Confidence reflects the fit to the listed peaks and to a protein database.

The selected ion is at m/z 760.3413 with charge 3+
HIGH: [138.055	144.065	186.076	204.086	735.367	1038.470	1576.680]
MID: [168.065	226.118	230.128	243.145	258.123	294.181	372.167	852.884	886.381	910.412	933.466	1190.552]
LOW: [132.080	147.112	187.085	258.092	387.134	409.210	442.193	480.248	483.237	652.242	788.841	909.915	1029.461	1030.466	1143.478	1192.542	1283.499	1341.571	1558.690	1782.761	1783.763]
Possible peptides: {"AWNKPC(cam)EPC(cam)PTPGTADFK plus O-linked sugar of composition HexNAc1 (+203.079 Da), site not determined": "90%"}
Observed mass: 2278.002 Da
Peak identities: {"204.086": "oxonium HexNAc", "186.076": "oxonium HexNAc-H2O", "1576.680": "y14", "1038.470": "Y0 2+", "735.367": "y7", "144.065": "oxonium HexNAc fragment", "138.055": "oxonium HexNAc fragment", "243.145": "int. NK", "933.466": "y9", "258.123": "b2", "1190.552": "y11", "294.181": "y2", "886.381": "b7", "168.065": "oxonium HexNAc-2H2O", "372.167": "b3", "852.884": "y15 2+", "230.128": "a2", "910.412": "y16 2+ M+1", "1341.571": "b11", "1783.763": "b16 M+1", "909.915": "y16 2+", "258.092": "int. PC(cam)", "442.193": "int. PGTAD", "1782.761": "b16", "387.134": "int. PC(cam)E", "147.112": "y1", "788.841": "y14 2+", "409.210": "y3", "483.237": "b4-NH3", "1143.478": "b9", "480.248": "y4"}

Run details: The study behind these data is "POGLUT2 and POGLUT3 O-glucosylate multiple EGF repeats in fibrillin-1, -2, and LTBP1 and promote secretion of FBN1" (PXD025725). This one is from Homo sapiens. The study maps O-glucosylation of EGF repeats on fibrillin-1, fibrillin-2 and LTBP1 by the O-glucosyltransferases POGLUT2 and POGLUT3. Endogenous FBN1 immunoprecipitated from primary dermal fibroblast medium and recombinant protein fragments expressed in wild-type or POGLUT2/3 double-knockout HEK293T cells were digested and analysed by LC-MS/MS to find and quantify modified peptides. Conditions of this sample: strain: HEK293T; material: recombinant protein purified from conditioned medium; genotype: wild type; protein: FBN2 C-terminal fragment. enzyme=trypsin. Fragmentation was carried out by HCD, with Q Exactive as the instrument.